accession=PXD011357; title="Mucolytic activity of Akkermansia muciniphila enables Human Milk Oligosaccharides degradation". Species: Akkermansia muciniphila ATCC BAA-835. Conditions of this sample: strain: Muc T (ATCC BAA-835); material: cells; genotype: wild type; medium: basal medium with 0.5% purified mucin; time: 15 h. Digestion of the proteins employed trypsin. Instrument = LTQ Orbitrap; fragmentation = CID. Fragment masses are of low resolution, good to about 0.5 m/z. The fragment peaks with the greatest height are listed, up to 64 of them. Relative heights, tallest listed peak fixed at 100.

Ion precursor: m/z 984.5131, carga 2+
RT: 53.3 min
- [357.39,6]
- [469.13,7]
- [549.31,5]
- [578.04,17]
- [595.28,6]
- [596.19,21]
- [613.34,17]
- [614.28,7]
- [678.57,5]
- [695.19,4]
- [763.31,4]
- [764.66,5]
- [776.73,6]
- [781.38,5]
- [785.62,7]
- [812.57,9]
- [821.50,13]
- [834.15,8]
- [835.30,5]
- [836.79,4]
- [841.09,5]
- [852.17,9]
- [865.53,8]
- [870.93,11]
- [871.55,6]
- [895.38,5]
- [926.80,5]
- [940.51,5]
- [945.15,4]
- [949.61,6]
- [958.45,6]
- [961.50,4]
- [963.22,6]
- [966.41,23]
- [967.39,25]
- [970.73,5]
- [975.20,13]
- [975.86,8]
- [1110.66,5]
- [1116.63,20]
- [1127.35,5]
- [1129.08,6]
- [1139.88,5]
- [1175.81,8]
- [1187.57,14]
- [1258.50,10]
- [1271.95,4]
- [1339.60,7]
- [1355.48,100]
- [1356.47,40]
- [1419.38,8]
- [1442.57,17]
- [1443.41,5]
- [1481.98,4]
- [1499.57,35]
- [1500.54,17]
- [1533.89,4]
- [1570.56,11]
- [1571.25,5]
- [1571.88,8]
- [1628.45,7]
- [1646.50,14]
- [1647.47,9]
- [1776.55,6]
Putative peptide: LNVAAGSPAAQFYENLFR
Estimated probability: 90%
Other possibilities: nothing close
Mods: none; Elemental formula: C90H134N24O26; Error: +10.9 ppm; Bonds covered: 12 of 17; Organism: Akkermansia muciniphila; Order taken from the database: L1-N2, Q11-F12, Y13-E14, N15-L16, F17-R18
Ions assigned: 549.31 (y4), 841.09 (y6), 1116.63 (y8), 1187.57 (y9), 1258.50 (y10), 1355.48 (y11), 1442.57 (y12), 1499.57 (y13), 1570.56 (y14), 821.50 (y15^2), 870.93 (y16^2), 469.13 (b5), 613.34 (b7), 781.38 (b9), 852.17 (b10), 1127.35 (b12), 1419.38 (b14), 1646.50 (b16), 595.28 (b7-H2O), 596.19 (b7-NH3), 763.31 (b9-H2O), 834.15 (b10-H2O), 963.22 (b11-NH3), 975.20 (precursor-H2O^2), 614.28 (b7 M+1), 1356.47 (y11 M+1), 1443.41 (y12 M+1), 1500.54 (y13 M+1), 1647.47 (b16 M+1)